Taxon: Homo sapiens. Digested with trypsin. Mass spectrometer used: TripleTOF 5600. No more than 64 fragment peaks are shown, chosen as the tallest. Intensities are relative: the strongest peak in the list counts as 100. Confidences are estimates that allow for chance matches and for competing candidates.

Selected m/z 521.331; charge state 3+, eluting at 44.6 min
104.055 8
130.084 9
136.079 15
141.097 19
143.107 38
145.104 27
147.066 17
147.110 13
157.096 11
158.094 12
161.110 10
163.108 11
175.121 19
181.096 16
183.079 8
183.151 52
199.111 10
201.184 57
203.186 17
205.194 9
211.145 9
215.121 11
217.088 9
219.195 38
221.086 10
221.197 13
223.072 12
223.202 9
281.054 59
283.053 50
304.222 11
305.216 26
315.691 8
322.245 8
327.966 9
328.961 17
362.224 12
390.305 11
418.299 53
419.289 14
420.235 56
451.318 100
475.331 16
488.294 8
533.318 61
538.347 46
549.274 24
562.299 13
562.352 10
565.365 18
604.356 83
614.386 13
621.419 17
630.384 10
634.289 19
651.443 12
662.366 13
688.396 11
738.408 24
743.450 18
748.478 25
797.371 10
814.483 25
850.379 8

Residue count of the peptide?
9 amino acid residues.

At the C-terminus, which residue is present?
Lysine, i.e. K.

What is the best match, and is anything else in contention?
[iTRAQ8plex]-LGEPIPISK[iTRAQ8plex] (prob. 99%)

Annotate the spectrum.
| m/z | ion |
|---|---|
| 390.305 | a1 |
| 418.299 | b1 |
| 451.318 | y1 |
| 538.347 | y2 |
| 604.356 | b3 |
| 651.443 | y3 |
| 748.478 | y4 |
| 814.483 | b5 |